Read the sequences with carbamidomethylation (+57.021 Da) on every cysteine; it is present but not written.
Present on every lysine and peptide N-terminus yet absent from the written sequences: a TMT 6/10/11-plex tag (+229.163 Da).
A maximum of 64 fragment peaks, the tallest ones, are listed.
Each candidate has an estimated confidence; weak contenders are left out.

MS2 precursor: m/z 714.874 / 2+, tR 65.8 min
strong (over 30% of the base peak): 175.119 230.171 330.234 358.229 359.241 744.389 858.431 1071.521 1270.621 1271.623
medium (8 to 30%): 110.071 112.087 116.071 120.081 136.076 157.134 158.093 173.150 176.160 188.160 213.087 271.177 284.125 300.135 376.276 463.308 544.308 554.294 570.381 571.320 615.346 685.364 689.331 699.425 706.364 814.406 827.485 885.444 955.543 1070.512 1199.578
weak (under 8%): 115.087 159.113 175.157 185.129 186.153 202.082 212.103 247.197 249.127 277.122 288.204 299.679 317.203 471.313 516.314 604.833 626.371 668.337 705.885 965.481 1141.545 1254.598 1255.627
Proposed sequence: QWAENPDALR (prob. 99%)
Explained intensity: 63%
Bond coverage: 8 of 9
Stretches of unproven order: P6-D7
Peak labels: y1 = 175.119; y2 = 288.204; y3 = 359.241; y5 = 571.320; y6 = 685.364; y7 = 814.406; y8 = 885.444; y9 = 1071.521; b1 = 358.229; b2 = 544.308; b3 = 615.346; b4 = 744.389; b5 = 858.431; b7 = 1070.512; b8 = 1141.545; y1-NH3 = 158.093; y2-NH3 = 271.177; y5-NH3 = 554.294; y6-NH3 = 668.337; a1 = 330.234; a2 = 516.314; precursor-NH3²⁺ = 706.364; internal-AL-CO = 157.134; internal-AL = 185.129; internal-NP = 212.103; internal-PD = 213.087; internal-PDA = 284.125; R-NH3 immonium = 112.087; cleaved tag = 230.171

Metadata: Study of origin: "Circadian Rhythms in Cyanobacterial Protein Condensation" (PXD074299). The sample was taken from Synechococcus elongatus PCC 7942 = FACHB-805. Conditions of this sample: strain: PCC 7942; time: dawn; extract: insoluble pellet fraction. The proteins were cleaved with trypsin. The instrument was Orbitrap Fusion Lumos, and the fragmentation method was HCD.